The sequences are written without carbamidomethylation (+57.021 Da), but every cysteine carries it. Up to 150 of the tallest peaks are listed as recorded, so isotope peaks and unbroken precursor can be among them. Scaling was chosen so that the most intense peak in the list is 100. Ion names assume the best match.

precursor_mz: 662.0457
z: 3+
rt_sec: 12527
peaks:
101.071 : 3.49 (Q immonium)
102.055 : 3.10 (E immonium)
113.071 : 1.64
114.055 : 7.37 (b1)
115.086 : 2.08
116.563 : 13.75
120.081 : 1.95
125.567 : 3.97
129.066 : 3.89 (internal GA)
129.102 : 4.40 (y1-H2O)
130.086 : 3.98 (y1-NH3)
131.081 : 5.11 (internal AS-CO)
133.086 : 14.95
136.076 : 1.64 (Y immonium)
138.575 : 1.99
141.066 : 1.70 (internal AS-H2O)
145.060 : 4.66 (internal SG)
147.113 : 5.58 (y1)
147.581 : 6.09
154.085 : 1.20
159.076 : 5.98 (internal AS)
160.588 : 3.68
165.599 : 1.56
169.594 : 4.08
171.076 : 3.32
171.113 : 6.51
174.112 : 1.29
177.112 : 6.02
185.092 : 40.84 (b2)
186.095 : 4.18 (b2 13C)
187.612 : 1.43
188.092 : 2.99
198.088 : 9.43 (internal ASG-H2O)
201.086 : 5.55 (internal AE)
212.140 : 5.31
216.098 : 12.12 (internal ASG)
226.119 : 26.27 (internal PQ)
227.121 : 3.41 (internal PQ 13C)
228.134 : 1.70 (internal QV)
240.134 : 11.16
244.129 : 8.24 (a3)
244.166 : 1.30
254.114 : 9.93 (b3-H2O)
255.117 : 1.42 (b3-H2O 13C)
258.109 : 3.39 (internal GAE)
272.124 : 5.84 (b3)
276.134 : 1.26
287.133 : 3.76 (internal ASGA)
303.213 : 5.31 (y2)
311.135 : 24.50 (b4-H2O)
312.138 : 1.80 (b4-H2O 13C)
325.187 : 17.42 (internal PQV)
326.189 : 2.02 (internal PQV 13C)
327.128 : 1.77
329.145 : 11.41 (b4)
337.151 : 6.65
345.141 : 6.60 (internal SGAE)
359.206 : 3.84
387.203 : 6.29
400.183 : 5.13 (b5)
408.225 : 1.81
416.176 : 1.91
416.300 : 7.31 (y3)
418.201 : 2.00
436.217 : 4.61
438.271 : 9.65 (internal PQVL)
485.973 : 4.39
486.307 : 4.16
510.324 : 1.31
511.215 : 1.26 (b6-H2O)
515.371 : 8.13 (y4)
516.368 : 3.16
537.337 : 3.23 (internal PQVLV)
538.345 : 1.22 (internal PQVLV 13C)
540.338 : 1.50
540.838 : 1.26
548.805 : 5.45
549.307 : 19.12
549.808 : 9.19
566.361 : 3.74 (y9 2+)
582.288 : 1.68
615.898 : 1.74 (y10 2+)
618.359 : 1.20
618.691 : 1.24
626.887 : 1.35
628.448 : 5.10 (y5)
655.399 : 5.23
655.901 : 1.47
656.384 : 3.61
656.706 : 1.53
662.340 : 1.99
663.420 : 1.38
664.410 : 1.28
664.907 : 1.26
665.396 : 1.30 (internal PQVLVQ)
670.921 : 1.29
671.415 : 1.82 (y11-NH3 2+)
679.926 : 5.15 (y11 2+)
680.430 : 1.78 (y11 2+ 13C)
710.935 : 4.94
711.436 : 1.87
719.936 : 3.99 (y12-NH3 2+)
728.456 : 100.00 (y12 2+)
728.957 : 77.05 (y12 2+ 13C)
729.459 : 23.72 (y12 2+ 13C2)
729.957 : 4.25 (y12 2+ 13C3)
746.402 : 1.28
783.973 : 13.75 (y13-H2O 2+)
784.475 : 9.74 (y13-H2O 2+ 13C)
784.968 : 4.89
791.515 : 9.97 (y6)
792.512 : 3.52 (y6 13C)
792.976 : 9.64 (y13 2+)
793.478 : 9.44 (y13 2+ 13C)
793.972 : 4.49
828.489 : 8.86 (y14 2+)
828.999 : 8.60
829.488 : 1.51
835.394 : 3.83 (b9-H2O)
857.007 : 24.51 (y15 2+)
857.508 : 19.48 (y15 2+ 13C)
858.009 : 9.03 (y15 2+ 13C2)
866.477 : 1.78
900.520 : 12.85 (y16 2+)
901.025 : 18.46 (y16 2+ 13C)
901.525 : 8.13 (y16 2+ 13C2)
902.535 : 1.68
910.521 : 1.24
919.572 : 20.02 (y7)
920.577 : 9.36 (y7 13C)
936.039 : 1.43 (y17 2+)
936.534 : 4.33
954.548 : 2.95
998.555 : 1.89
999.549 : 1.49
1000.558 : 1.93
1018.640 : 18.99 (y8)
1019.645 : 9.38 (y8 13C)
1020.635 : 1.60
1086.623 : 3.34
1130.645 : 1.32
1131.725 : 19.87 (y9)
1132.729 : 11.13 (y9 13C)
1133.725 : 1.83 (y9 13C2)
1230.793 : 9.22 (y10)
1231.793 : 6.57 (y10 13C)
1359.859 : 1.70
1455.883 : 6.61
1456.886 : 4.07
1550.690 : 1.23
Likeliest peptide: (+42.01)-AASGAEPQVLVQYLVLRK
Chance of being right: 99%
Calculated mass: 1983.1153 Da; Precursor error: -0.0 ppm; Intensity explained: 75%; Measured neutral mass: 1983.115 Da

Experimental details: Sampled organism(s): Homo sapiens. Sample conditions: material: colorectal tissue, microdissected cells (FFPE); clinical group: adenoma. Spectra were acquired by HCD fragmentation.